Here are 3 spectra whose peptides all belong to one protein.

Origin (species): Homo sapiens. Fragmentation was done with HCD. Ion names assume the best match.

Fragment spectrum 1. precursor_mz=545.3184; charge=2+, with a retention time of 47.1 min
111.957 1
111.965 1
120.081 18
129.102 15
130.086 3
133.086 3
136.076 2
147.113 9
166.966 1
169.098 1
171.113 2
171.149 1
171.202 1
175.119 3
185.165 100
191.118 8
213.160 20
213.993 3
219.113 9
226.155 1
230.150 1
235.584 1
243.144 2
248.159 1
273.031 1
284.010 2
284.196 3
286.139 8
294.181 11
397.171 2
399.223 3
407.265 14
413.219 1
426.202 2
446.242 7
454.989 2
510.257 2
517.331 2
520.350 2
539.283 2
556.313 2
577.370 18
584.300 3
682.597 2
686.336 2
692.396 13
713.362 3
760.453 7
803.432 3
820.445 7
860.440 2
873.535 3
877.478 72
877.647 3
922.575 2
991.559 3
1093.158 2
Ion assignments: 147.113 [y1 +K]; 294.181 [y2 +F]; 407.265 [y3 +L]; 520.350 [y4 +L]; 577.370 [y5 +G]; 692.396 [y6 +D]; 877.478 [y8 +GQ]; 213.160 [b2 +VI]; 129.102 [y1-18]; 130.086 [y1-17]; 803.432 [y7-17]; 185.165 [a2]; 171.113 [IG internal]; 284.196 [GLL internal]; 286.139 [DGL internal]; 399.223 [DGLL internal]; 120.081 [imm. F]
Best hit: VIGQDGLLFK
ID confidence: 99%

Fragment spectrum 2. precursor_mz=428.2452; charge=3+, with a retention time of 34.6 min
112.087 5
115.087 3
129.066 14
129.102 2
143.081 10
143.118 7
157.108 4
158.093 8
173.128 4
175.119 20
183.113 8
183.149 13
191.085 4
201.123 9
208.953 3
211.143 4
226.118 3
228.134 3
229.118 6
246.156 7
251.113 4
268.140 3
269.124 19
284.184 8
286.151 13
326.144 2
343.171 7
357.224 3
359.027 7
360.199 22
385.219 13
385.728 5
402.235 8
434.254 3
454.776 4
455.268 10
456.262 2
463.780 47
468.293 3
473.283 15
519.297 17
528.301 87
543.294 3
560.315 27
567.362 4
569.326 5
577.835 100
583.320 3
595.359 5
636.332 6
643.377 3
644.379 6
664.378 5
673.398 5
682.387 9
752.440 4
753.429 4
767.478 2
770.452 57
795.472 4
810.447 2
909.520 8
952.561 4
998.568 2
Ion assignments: 175.119 [y1 +R]; 246.156 [y2 +A]; 360.199 [y3 +N]; 473.283 [y4 +L]; 560.315 [y5 +S]; 673.398 [y6 +L]; 770.452 [y7 +P]; 385.728 [y7(2+)]; 463.780 [y8(2+) +R]; 528.301 [y9(2+) +E]; 577.835 [y10(2+) +V]; 129.066 [b2 +GA]; 228.134 [b3 +V]; 810.447 [b8]; 157.108 [y1-18]; 158.093 [y1-17]; 343.171 [y3-17]; 543.294 [y5-17]; 752.440 [y7-18]; 753.429 [y7-17]; 909.520 [y8-17]; 454.776 [y8-18(2+)]; 455.268 [y8-17(2+)]; 569.326 [y10-17(2+)]; 173.128 [LS-28 internal]; 183.113 [LS-18 internal]; 183.149 [PL-28 internal]; 201.123 [LS internal]; 211.143 [PL internal]; 229.118 [VE internal]; 268.140 [ER-18 internal]; 286.151 [ER internal]; 385.219 [VER internal]; 112.087 [imm. R-17]
Best hit: GAVERPLSLNAR
ID confidence: 99%

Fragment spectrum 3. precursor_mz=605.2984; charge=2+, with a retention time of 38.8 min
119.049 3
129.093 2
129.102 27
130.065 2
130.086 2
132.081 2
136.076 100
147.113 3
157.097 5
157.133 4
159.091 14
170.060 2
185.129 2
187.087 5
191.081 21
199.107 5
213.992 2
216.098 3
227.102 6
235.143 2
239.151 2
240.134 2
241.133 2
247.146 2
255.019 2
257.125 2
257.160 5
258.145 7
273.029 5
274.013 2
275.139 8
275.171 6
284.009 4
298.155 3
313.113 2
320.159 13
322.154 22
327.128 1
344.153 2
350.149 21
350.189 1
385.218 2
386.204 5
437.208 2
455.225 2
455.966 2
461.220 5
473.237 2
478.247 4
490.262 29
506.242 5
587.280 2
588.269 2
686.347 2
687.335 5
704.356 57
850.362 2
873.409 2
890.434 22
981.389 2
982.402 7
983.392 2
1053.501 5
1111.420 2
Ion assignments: 147.113 [y1 +K]; 275.171 [y2 +Q]; 490.262 [y4 +SQ]; 704.356 [y6 +VD]; 890.434 [y7 +W]; 1053.501 [y8 +Y]; 157.097 [b2 +GV]; 320.159 [b3 +Y]; 506.242 [b4 +W]; 130.086 [y1-17]; 257.160 [y2-18]; 258.145 [y2-17]; 385.218 [y3-18]; 386.204 [y3-17]; 473.237 [y4-17]; 587.280 [y5-18]; 588.269 [y5-17]; 686.347 [y6-18]; 687.335 [y6-17]; 873.409 [y7-17]; 437.208 [y7-17(2+)]; 129.102 [a2]; 478.247 [a4]; 216.098 [SQ internal]; 257.125 [QQ internal]; 322.154 [YW-28 internal]; 350.149 [YW internal]; 136.076 [imm. Y]; 159.091 [imm. W]
Best hit: GVYWVDSQQK
ID confidence: 99%

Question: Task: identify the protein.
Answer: Exosome complex component RRP40 (EXOSC3, Q9NQT5).

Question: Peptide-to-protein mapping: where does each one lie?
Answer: GAVERPLSLNAR (47-58), GVYWVDSQQK (98-107), VIGQDGLLFK (192-201).

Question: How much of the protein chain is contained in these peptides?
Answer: They account for 32 of the protein's 275 residues (12%).